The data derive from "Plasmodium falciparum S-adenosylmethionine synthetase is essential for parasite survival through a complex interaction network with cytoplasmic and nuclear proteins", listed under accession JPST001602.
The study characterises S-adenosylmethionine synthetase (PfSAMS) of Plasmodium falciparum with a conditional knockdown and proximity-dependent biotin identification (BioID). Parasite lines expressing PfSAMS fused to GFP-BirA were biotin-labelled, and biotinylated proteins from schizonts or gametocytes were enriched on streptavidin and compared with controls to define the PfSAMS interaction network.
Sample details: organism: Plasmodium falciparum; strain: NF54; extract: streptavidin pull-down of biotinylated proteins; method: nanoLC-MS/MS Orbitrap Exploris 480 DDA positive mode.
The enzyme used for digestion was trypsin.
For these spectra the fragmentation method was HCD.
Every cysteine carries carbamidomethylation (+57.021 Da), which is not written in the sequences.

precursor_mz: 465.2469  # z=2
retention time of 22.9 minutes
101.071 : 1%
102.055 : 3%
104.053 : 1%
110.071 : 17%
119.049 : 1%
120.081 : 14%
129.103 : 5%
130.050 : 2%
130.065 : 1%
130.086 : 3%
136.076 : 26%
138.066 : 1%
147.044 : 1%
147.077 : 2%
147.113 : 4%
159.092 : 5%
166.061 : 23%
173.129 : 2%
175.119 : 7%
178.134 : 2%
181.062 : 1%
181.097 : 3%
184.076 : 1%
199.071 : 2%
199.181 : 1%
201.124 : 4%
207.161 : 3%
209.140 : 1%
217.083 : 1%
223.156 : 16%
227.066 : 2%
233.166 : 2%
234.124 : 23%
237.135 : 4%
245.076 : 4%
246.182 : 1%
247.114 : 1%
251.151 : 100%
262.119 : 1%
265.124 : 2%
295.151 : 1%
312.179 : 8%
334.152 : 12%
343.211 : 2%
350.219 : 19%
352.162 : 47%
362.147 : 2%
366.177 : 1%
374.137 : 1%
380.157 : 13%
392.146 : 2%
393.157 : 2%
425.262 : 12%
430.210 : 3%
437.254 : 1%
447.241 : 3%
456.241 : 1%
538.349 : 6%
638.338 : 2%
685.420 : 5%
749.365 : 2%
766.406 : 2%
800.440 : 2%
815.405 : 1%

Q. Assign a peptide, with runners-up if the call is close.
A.
1. EDFLIHR (confidence 99%)

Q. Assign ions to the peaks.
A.
102.055	a1
110.071	imm. H
120.081	imm. F
175.119	y1
217.083	a2
227.066	b2-H2O
245.076	b2
295.151	y2-NH3
312.179	y2
343.211	y5++
374.137	b3-H2O
392.146	b3
425.262	y3
456.241	precursor-H2O++
538.349	y4
685.420	y5
800.440	y6

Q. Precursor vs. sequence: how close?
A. Computed m/z 465.2456, giving +2.8 ppm error.

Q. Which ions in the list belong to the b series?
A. b2 and b3.

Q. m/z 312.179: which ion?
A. The m/z 312.179 peak is y2, meaning the last 2 residues (HR), charge 1+.